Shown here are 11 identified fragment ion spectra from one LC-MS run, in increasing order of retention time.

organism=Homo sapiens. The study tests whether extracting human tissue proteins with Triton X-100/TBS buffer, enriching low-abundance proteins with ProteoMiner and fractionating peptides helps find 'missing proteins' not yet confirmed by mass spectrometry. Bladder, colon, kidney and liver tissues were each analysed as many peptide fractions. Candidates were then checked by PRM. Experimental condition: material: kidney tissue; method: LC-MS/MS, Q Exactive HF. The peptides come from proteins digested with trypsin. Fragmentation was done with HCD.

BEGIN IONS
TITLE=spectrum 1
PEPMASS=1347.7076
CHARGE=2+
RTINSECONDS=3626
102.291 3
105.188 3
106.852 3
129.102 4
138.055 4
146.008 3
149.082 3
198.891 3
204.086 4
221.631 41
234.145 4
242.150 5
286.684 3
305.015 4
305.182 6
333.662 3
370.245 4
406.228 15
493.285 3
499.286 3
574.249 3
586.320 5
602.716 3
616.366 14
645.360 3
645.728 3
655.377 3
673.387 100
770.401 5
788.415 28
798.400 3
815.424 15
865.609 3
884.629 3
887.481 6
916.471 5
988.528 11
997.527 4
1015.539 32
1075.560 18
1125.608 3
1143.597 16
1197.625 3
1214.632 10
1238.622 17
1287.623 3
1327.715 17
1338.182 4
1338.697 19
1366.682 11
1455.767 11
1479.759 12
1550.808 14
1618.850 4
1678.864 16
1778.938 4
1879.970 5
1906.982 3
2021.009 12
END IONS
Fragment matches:
129.102: y1-18
234.145: y2
242.150: int LQ
305.182: y3
370.245: b3
406.228: y4
499.286: b4
586.320: b5
616.366: y6
655.377: y7-18
673.387: y7
770.401: y8-18
788.415: y8
798.400: b7-17
815.424: b7
887.481: y9
916.471: b8
988.528: y10
997.527: b9-18
1015.539: b9
1075.560: y11
1143.597: b10
1214.632: b11
1238.622: y12
1327.715: b12
1338.182: precursor-18^2
1338.697: precursor-17^2
1366.682: y13
1455.767: b13
1479.759: y14
1550.808: y15
1618.850: b14
1678.864: y16
2021.009: b18
Peptide call: KLQESTQTVQALQYSTVDGPLTASK selected as M+1
Assignment confidence: 90%
PTMs: none | Protein's organism: Homo sapiens

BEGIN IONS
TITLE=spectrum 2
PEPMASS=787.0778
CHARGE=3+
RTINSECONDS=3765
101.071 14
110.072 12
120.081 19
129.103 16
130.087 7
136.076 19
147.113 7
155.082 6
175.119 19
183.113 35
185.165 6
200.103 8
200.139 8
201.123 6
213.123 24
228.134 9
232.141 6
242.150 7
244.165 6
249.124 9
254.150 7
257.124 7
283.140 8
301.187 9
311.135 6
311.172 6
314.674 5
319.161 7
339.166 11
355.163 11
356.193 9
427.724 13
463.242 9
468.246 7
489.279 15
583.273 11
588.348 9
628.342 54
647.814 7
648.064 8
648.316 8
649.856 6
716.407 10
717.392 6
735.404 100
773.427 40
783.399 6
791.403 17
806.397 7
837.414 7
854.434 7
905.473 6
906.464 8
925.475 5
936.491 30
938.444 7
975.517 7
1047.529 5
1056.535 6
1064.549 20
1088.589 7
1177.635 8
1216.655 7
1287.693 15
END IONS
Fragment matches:
101.071: a1
136.076: imm Y
175.119: y1
200.139: a2
228.134: b2
232.141: y2
339.166: b3-17
356.193: b3
489.279: y5
588.348: y6
716.407: y8
773.427: y9
783.399: b7
837.414: b8-17
854.434: b8
925.475: b9
936.491: y10
1047.529: y11-17
1064.549: y11
1177.635: y12
1287.693: y13-18
Peptide call: QVQLDAQAAQQLQYGGAVGTVGR selected as M+1
Assignment confidence: 90%
PTMs: none | Protein's organism: Homo sapiens

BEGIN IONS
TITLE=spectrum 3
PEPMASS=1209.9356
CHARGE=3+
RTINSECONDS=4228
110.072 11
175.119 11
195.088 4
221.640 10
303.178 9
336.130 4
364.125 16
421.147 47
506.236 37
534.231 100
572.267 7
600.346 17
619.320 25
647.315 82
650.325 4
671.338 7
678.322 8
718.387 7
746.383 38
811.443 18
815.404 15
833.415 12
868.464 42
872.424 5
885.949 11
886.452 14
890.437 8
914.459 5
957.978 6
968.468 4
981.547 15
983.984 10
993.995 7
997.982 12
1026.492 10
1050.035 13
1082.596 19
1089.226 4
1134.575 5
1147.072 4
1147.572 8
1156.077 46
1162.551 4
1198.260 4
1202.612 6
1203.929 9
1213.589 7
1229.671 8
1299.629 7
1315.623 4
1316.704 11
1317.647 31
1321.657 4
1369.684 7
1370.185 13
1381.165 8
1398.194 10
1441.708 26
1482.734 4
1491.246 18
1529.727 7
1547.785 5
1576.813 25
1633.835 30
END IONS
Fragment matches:
110.072: imm H
175.119: y1
195.088: int HG
303.178: y2
336.130: a3
364.125: b3
421.147: b4
506.236: a5
534.231: b5
600.346: y5
619.320: a6
647.315: b6
650.325: b13-18^2
718.387: a7
746.383: b7
811.443: y7
815.404: b8-18
833.415: b8
868.464: y8
872.424: b9-18
885.949: y16^2
886.452: y16^2 13C
890.437: b9
914.459: y17^2
957.978: y18^2
981.547: y9
997.982: b20^2
1026.492: b21^2
1050.035: y20^2
1082.596: y10
1134.575: y33^3
1147.072: y22-18^2
1147.572: y22-17^2
1156.077: y22^2
1202.612: b12
1203.929: precursor-18^3
1213.589: y23^2
1229.671: y11
1299.629: b13-18
1315.623: b26-17^2
1316.704: y12
1317.647: b13
1369.684: y26^2
1370.185: y26^2 13C
1398.194: y27^2
1441.708: y28^2
1482.734: y29-17^2
1491.246: y29^2
1529.727: b15
1547.785: y30^2
1576.813: y14
1633.835: y15
Peptide call: (pyro)-QDHGLIVSGPSKDPDLASGHGPYSFTLGPNPTVQR
Assignment confidence: 99%
PTMs: cyclisation to pyroglutamate on the N-terminus | Protein's organism: Homo sapiens

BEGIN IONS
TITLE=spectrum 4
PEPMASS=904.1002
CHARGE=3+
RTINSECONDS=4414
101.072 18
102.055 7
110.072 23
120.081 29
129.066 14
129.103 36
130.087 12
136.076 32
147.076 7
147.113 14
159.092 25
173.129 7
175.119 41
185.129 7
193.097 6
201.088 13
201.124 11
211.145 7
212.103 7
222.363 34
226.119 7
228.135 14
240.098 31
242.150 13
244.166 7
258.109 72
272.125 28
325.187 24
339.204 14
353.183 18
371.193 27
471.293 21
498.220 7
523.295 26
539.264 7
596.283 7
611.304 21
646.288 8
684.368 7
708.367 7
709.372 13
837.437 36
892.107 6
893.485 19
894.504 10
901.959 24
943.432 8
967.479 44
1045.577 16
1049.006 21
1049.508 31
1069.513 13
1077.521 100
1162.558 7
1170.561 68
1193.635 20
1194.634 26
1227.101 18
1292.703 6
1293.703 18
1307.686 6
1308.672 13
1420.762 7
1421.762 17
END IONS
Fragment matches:
101.072: imm Q
102.055: a1
110.072: imm H
120.081: imm F
136.076: imm Y
159.092: imm W
175.119: y1
185.129: int LA
228.135: int NL
240.098: b2-18
242.150: int QI
258.109: b2
353.183: b3-18
371.193: b3
523.295: y8^2
539.264: b4-18
596.283: b5-18
837.437: y14^2
901.959: y15^2
967.479: y16^2
1045.577: y8
1049.006: y17^2
1049.508: y17^2 13C
1077.521: y18^2
1170.561: y19^2
1227.101: y20^2
Peptide call: EQIWGYMESQNLADFPRPVHHR
Assignment confidence: 90%
PTMs: none | Protein's organism: Homo sapiens

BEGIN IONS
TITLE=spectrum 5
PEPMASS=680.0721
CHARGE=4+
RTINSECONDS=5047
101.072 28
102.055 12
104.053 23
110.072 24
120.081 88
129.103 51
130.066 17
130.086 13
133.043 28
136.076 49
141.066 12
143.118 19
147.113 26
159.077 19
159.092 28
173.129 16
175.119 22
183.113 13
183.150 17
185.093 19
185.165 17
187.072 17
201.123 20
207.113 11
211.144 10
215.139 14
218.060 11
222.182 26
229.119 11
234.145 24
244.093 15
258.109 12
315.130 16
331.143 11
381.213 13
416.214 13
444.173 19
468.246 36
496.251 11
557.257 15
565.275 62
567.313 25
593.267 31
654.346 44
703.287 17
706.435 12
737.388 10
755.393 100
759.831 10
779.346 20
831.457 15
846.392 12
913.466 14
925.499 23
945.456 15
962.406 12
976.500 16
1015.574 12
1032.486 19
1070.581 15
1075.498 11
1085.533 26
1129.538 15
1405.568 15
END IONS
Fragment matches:
101.072: imm Q
102.055: imm E
104.053: imm M
110.072: imm H
120.081: imm F
129.103: y1-18
130.086: y1-17
133.043: imm C(cam)
136.076: imm Y
147.113: y1
159.077: a2
187.072: b2
215.139: int IT
218.060: int C(cam)G
234.145: y2
244.093: int DQ
258.109: int QE
315.130: b3
331.143: int IC(cam)G
381.213: y3
444.173: b4
468.246: y4
557.257: b5
567.313: y5
654.346: y6
703.287: b12^2
737.388: y7-18
755.393: y7
759.831: b13^2
925.499: y9
1085.533: y10
1405.568: b12
Peptide call: ADQELMTYSHDNIIC(cam)GITSVSFSK selected as M+1
Assignment confidence: 90%
PTMs: carbamidomethylation on C15 | Protein's organism: Homo sapiens

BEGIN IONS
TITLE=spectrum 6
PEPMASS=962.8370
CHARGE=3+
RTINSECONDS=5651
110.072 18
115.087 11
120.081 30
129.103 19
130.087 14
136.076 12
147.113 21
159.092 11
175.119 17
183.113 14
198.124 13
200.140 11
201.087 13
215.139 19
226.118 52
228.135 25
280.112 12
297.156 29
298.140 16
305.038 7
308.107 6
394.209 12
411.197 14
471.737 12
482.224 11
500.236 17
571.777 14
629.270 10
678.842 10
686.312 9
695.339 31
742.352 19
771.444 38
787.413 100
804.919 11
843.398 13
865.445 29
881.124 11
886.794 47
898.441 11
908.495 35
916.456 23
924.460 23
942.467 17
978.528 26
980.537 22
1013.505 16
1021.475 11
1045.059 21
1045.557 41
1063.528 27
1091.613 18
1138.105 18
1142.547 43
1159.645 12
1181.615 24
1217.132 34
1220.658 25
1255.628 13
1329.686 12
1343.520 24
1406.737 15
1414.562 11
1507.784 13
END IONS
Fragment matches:
110.072: imm H
120.081: imm F
159.092: imm W
175.119: y1
200.140: a2
228.135: b2
297.156: int PQA
411.197: int NPQA
771.444: y7
886.794: y23^3
908.495: y8
980.537: y17^2
1045.059: y18^2
1045.557: y9
1138.105: y19^2
1181.615: y20^2
1217.132: y21^2
1329.686: y23^2
Peptide call: LNPQASWEFEAEILVLHHPTTISPR selected as M+1
Assignment confidence: 90%
PTMs: none | Protein's organism: Homo sapiens

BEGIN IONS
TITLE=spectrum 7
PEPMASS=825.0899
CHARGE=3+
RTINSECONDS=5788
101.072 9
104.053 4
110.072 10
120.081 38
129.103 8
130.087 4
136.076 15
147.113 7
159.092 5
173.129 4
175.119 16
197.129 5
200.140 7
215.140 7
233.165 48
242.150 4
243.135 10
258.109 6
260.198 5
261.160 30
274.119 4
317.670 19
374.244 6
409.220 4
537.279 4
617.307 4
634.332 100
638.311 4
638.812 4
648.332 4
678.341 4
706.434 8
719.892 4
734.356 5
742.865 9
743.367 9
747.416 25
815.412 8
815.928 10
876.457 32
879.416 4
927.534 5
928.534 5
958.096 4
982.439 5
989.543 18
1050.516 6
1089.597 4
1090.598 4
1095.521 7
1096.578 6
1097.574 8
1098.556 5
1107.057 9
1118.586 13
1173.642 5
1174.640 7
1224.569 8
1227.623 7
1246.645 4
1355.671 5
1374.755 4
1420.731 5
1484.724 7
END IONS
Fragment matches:
101.072: imm Q
104.053: imm M
110.072: imm H
120.081: imm F
136.076: imm Y
175.119: y1
197.129: int LT-18
215.140: int LT
233.165: a2
242.150: int QL
243.135: int EL
258.109: int QE
261.160: b2
317.670: y5^2
374.244: b3
409.220: y3
537.279: y4
617.307: y5-17
634.332: y5
678.341: b11^2
734.356: b12-17^2
742.865: b12^2
743.367: b12^2 13C
747.416: y6
876.457: y7
879.416: y14^2
989.543: y8
1050.516: y17^2
1096.578: b9
1097.574: b9 13C
1107.057: y18^2
1118.586: y9
1227.623: b10
1246.645: y10
1355.671: b11
1484.724: b12
Peptide call: FILTQLHQDMQELEIPQAYR
Assignment confidence: 99%
PTMs: none | Protein's organism: Homo sapiens

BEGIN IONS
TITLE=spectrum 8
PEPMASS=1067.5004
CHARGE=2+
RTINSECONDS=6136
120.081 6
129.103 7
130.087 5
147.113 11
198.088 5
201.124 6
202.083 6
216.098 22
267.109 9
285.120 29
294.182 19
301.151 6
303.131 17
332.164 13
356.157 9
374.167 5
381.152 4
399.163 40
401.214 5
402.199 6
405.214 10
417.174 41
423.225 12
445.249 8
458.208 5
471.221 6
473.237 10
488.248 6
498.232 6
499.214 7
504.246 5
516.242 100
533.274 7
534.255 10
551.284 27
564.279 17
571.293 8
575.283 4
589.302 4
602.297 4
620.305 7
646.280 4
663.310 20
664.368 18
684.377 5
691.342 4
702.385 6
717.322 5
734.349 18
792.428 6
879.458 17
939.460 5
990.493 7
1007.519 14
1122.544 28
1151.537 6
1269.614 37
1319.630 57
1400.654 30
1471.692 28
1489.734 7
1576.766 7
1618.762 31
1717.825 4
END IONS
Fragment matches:
120.081: imm F
129.103: y1-18
130.087: y1-17
147.113: y1
198.088: b2-18
202.083: int SN
216.098: b2
285.120: b3-18
294.182: y2
301.151: int SNV
303.131: b3
399.163: b4-18
402.199: int TSNV
405.214: y3-18
417.174: b4
423.225: y3
488.248: a5
498.232: b5-18
499.214: b5-17
516.242: b5
533.274: y4-18
534.255: y4-17
551.284: y4
646.280: b6-17
663.310: b6
664.368: y5
717.322: b7-17
734.349: b7
792.428: y6
879.458: y7
990.493: y8-17
1007.519: y8
1122.544: y9
1269.614: y10
1400.654: y11
1471.692: y12
1618.762: y13
1717.825: y14
Peptide call: (carb)-ATSNVFAMFDQSQIQEFK
Assignment confidence: 99%
PTMs: carbamylation on the N-terminus

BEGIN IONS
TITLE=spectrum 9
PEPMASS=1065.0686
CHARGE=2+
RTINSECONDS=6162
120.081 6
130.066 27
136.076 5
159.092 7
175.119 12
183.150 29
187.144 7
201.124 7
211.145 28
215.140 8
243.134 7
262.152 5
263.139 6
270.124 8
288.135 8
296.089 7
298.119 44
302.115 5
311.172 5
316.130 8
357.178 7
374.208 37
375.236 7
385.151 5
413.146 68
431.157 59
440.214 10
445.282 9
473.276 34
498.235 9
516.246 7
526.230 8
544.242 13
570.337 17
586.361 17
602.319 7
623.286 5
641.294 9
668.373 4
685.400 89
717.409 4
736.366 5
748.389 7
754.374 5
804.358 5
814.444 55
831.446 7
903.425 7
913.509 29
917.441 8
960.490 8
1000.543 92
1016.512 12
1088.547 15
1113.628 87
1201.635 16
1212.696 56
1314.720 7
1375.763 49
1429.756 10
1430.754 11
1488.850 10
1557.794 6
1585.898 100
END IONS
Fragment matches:
136.076: imm Y
159.092: imm W
175.119: y1
183.150: int LP-28
201.124: int IS
211.145: int LP
262.152: y2
263.139: int YV
288.135: a2
298.119: b2-18
302.115: int WD
311.172: int PGGV
316.130: b2
374.208: int PIY
375.236: y3
413.146: b3-18
431.157: b3
473.276: int PIYV
516.246: a4
526.230: b4-18
544.242: b4
570.337: y6-18
586.361: int PIYVI
623.286: b5-18
641.294: b5
668.373: y7-17
685.400: y7
736.366: b6-18
754.374: b6
814.444: y8
913.509: y9
917.441: b7
1000.543: y10
1016.512: b8
1113.628: y11
1212.696: y12
1375.763: y13
1488.850: y14
1585.898: y15
Peptide call: EWDLPIYVISVEPGGVISR
Assignment confidence: 99%
PTMs: none | Protein's organism: Homo sapiens

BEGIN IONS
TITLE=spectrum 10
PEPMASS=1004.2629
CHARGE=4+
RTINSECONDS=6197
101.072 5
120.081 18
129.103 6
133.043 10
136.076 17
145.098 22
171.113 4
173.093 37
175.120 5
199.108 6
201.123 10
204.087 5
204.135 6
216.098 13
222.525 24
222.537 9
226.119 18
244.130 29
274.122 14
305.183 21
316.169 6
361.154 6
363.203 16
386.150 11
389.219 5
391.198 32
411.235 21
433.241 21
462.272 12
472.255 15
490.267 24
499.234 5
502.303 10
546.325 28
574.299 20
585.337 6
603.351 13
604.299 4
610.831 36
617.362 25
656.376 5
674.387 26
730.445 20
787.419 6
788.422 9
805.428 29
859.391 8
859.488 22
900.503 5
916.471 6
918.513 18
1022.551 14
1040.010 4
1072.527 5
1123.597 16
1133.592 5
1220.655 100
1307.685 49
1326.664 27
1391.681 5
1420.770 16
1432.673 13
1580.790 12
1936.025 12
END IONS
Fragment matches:
101.072: imm Q
120.081: imm F
129.103: y1-18
133.043: imm C(cam)
136.076: imm Y
145.098: a2
171.113: int PT-28
173.093: b2
199.108: int PT
201.123: int LS
204.135: y2
216.098: int SQ
226.119: b3-18
244.130: b3
274.122: int C(cam)L
305.183: y3
316.169: int LAM
361.154: int C(cam)LS
363.203: a4
386.150: int PQC(cam)
389.219: int KYP
391.198: b4
411.235: int PANK
433.241: y4
462.272: a5
472.255: b5-18
490.267: b5
499.234: int PQC(cam)L
546.325: y5
574.299: int PANKY
585.337: b6-18
603.351: b6
604.299: int PTYEL
610.831: y11^2
617.362: y6
656.376: b7-18
674.387: b7
730.445: y7
787.419: b8-18
788.422: b8-18 13C
805.428: b8
859.488: y8
900.503: b9-18
918.513: b9
1022.551: y9
1040.010: y18^2
1123.597: y10
1220.655: y11
1307.685: y12
1326.664: y23^2
1420.770: y13
1580.790: y14
Peptide call: TAAFVLAMLSQVEPANKYPQC(cam)LC(cam)LSPTYELALQTGK selected as M+1
Assignment confidence: 90%
PTMs: carbamidomethylation on C21 and carbamidomethylation on C23 | Protein's organism: Homo sapiens

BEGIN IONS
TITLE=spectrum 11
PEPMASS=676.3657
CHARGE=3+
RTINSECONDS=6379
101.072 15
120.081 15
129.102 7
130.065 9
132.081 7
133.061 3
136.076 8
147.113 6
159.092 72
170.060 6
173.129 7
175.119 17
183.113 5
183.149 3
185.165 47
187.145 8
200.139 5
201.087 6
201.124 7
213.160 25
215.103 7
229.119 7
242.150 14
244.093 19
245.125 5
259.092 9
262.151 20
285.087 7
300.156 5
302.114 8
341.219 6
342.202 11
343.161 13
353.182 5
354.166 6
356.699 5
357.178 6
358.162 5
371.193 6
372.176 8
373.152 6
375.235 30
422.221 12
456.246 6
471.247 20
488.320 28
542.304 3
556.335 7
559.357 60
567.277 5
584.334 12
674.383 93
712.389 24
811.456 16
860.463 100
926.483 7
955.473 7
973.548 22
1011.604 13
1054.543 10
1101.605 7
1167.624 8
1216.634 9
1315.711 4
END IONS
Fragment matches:
101.072: imm Q
159.092: imm W
173.129: int LS-28
175.119: y1
183.113: int LS-18
185.165: a2
201.124: int LS
213.160: b2
215.103: int VD
229.119: int VE
242.150: int LQ
244.093: int DQ
245.125: y2-17
259.092: int EE
262.151: y2
300.156: int DAL
302.114: int WD
341.219: int LQV
342.202: b3
343.161: int QVD
353.182: int ELQ-18
354.166: int EEL-18
357.178: int DQL
358.162: int VEE
371.193: int ELQ
372.176: int EEL
373.152: int WDA
375.235: y3
422.221: y7-17^2
456.246: int LQVD
471.247: b4
488.320: y4
542.304: y9-18^2
556.335: a5
559.357: y5
584.334: b5
674.383: y6
712.389: b6
811.456: b7
860.463: y7
926.483: b8
973.548: y8
1054.543: b9
1101.605: y9
1167.624: b10
1216.634: y10
1315.711: y11
Peptide call: LVEELQVDQLWDALLSR
Assignment confidence: 99%
PTMs: none | Protein's organism: Homo sapiens